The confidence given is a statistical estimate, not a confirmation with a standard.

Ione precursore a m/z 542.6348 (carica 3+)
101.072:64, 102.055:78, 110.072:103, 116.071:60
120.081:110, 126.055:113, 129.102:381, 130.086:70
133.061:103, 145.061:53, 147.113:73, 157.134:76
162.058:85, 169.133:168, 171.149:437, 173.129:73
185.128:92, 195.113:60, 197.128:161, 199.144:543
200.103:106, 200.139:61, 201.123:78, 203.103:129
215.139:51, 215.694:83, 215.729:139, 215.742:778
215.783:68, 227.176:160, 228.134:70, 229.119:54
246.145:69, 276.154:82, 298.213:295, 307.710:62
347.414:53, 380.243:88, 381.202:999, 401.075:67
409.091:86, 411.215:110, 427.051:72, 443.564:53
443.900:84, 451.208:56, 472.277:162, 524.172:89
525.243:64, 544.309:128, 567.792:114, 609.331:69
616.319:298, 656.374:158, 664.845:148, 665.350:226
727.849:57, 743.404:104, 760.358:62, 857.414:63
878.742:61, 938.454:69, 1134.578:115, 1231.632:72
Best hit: VVVPPPVEEAHPVEK, 99%
Modifications: none
Molecular formula: C75H120N18O22
Mass error: +0.1 ppm
Bond coverage: 9 of 14
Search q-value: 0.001
Protein: Dehydrin ERD14 (ERD14, P42763)
Species: Arabidopsis thaliana
Observed mass: 1624.883 Da
Order taken from the database: P6-V7, E8-A10, P12-V13
Assignments:
101.072:64 <?>, 102.055:78 <imm. E>, 110.072:103 <imm. H>, 116.071:60 <?>
120.081:110 <?>, 126.055:113 <?>, 129.102:381 <y1-H2O>, 130.086:70 <y1-NH3>
133.061:103 <?>, 145.061:53 <?>, 147.113:73 <y1>, 157.134:76 <?>
162.058:85 <?>, 169.133:168 <?>, 171.149:437 <a2>, 173.129:73 <?>
185.128:92 <?>, 195.113:60 <?>, 197.128:161 <?>, 199.144:543 <b2>
200.103:106 <?>, 200.139:61 <?>, 201.123:78 <?>, 203.103:129 <?>
215.139:51 <?>, 215.694:83 <?>, 215.729:139 <?>, 215.742:778 <?>
215.783:68 <?>, 227.176:160 <?>, 228.134:70 <?>, 229.119:54 <?>
246.145:69 <?>, 276.154:82 <y2>, 298.213:295 <b3>, 307.710:62 <?>
347.414:53 <?>, 380.243:88 <?>, 381.202:999 <?>, 401.075:67 <?>
409.091:86 <?>, 411.215:110 <?>, 427.051:72 <?>, 443.564:53 <y12+++>
443.900:84 <y12+++ isotope>, 451.208:56 <?>, 472.277:162 <y4>, 524.172:89 <?>
525.243:64 <?>, 544.309:128 <?>, 567.792:114 <y10++>, 609.331:69 <y5>
616.319:298 <y11++>, 656.374:158 <?>, 664.845:148 <y12++>, 665.350:226 <y12++ isotope>
727.849:57 <?>, 743.404:104 <?>, 760.358:62 <?>, 857.414:63 <?>
878.742:61 <?>, 938.454:69 <y8>, 1134.578:115 <y10>, 1231.632:72 <y11>

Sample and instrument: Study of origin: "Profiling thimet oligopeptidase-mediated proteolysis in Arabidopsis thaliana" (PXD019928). Organism: Arabidopsis thaliana. Recorded for this sample: strain: Col-0; material: leaf (rosette); genotype: wild type; time: 6 weeks; extract: TCA/acetone extract, SCX peptide enrichment. For digestion, trypsin was used. Spectrometer: Q Exactive HF-X.